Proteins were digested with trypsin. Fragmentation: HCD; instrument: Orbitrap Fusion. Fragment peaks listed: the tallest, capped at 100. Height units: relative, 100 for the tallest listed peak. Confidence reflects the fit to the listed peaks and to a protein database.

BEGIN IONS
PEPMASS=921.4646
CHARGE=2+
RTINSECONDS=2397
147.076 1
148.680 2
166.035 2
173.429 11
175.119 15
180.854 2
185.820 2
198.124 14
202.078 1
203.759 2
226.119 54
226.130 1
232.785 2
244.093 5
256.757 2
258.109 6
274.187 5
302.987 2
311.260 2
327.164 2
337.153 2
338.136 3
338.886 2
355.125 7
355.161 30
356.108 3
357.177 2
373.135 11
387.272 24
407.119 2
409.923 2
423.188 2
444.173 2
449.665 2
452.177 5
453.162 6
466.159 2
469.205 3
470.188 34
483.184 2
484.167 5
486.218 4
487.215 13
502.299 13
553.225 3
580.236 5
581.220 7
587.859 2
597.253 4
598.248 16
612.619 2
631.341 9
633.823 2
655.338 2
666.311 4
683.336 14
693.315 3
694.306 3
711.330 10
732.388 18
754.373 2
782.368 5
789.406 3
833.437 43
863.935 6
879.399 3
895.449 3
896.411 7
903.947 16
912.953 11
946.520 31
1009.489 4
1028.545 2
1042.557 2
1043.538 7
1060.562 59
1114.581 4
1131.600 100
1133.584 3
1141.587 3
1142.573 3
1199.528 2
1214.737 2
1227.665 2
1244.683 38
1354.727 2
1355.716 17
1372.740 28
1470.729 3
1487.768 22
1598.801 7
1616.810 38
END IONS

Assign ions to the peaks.
175.119 = y1, 198.124 = a2, 226.119 = b2, 244.093 = internal DQ, 258.109 = internal QE, 274.187 = y2, 327.164 = a3, 337.153 = b3-H2O, 338.136 = b3-NH3, 355.125 = internal QED-H2O, 355.161 = b3, 357.177 = internal DQL, 373.135 = internal QED, 387.272 = y3, 452.177 = b4-H2O, 453.162 = b4-NH3, 470.188 = b4, 486.218 = internal EDQL, 502.299 = y4, 580.236 = b5-H2O, 581.220 = b5-NH3, 598.248 = b5, 631.341 = y5, 683.336 = a6, 693.315 = b6-H2O, 694.306 = b6-NH3, 711.330 = b6, 732.388 = y6, 754.373 = a7, 782.368 = b7, 833.437 = y7, 863.935 = y15-H2O++, 896.411 = b8, 912.953 = prec-NH3++, 946.520 = y8, 1009.489 = b9, 1042.557 = y9-H2O, 1043.538 = y9-NH3, 1060.562 = y9, 1114.581 = y10-NH3, 1131.600 = y10, 1227.665 = y11-NH3, 1244.683 = y11, 1354.727 = y12-H2O, 1355.716 = y12-NH3, 1372.740 = y12, 1487.768 = y13, 1598.801 = y14-H2O, 1616.810 = y14

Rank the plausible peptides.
{"PQEDQLANLTTEDIVR": 0.99}

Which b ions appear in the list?
b2, b3, b4, b5, b6, b7, b8 and b9.

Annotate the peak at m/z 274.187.
The annotation at m/z 274.187 is y2, which stands for the last 2 residues (VR), charge 1+.